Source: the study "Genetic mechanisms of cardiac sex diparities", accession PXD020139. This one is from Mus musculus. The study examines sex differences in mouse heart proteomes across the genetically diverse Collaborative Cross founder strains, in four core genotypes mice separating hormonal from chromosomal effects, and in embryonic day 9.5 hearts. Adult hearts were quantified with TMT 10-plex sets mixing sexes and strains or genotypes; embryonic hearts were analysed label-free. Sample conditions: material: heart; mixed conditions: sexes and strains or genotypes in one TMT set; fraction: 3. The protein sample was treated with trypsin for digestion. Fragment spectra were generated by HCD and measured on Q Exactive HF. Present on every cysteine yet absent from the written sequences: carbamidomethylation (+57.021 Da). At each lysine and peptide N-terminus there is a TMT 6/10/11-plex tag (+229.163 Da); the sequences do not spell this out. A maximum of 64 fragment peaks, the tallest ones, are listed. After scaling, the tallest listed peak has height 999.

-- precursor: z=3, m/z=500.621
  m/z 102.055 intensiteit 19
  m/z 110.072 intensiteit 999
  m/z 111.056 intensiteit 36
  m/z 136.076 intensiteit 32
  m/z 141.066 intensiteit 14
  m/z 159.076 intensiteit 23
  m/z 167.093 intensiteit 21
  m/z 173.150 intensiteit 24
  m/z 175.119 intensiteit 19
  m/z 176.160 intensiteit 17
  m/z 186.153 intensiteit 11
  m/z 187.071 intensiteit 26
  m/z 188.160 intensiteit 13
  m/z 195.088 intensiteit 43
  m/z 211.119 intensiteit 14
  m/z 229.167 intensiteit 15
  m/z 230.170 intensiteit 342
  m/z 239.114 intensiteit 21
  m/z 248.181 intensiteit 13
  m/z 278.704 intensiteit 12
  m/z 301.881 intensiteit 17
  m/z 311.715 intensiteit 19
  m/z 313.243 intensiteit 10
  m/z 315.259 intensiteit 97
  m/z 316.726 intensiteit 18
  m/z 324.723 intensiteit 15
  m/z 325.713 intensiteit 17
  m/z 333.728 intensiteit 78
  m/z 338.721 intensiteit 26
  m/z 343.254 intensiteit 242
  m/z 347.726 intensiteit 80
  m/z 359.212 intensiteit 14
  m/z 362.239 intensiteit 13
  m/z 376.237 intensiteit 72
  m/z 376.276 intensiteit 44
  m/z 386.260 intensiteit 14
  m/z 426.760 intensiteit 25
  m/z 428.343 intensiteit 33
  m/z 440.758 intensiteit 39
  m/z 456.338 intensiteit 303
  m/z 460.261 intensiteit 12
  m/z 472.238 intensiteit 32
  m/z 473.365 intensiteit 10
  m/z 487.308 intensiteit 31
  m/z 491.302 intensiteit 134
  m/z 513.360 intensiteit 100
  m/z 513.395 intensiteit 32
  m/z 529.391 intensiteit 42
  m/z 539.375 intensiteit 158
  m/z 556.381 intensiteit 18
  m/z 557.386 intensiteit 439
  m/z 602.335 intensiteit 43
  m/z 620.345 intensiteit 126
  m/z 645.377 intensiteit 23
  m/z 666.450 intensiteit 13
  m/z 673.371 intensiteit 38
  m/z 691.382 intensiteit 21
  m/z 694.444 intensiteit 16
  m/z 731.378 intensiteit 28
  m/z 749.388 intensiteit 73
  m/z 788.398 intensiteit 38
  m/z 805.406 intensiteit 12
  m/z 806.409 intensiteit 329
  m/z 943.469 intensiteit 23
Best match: IITHGEEKD (confident, 99%)
Theoretical neutral mass: 1498.8397 Da; Matched intensity: 85%; Bond coverage: 7 of 8; Protein: Myosin regulatory light chain 2, ventricular/cardiac muscle isoform (Myl2, P51667); Protein positions: 158-166; Neutral mass: 1498.841 Da; Residues the ladder does not order: K8-D9
What each peak is: y2 at 491.302, y3 at 620.345, y4 at 749.388, y5 at 806.409, y6 at 943.469, y6^2+ at 472.238, b1 at 343.254, b2 at 456.338, b3 at 557.386, b4 at 694.444, b4^2+ at 347.726, b5^2+ at 376.237, b6^2+ at 440.758, y3-H2O at 602.335, y4-H2O at 731.378, y5-H2O at 788.398, b3-H2O at 539.375, b4-H2O^2+ at 338.721, a1 at 315.259, a2 at 428.343, a3 at 529.391, a4 at 666.450, internal GE-CO at 159.076, internal HG-CO at 167.093, internal GE at 187.071, internal HG at 195.088, internal TH-CO at 211.119, internal TH at 239.114, internal EK at 487.308, internal GEEK at 673.371, imm(E) at 102.055, imm(H) at 110.072, tag ion at 230.170